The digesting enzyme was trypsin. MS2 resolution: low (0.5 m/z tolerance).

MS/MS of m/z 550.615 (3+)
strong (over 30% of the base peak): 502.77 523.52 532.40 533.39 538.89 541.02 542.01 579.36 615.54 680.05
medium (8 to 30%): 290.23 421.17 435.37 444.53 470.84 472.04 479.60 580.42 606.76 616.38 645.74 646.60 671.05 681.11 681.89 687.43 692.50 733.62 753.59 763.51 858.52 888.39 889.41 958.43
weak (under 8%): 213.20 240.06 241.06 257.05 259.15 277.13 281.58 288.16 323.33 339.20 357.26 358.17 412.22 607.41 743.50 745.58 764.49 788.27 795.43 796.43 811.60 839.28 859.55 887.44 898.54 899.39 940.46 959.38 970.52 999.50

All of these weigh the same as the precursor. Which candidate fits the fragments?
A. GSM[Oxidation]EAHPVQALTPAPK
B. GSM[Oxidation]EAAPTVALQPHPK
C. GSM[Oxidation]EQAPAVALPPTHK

The peptide is GSM[Oxidation]EQAPAVALPPTHK (C).

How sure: confident, 99%
Labelled peaks:
290.23 y5^2
421.17 b4
435.37 b9-18^2
444.53 b9^2
470.84 b10-18^2
479.60 b10^2
502.77 y14^3
579.36 y5
580.42 y5 iso1
615.54 y12^2
671.05 y13-18^2
680.05 y13^2
692.50 y6
753.59 y14^2
763.51 y7
788.27 b8
887.44 b9
940.46 b10-18
958.43 b10
959.38 b10 iso1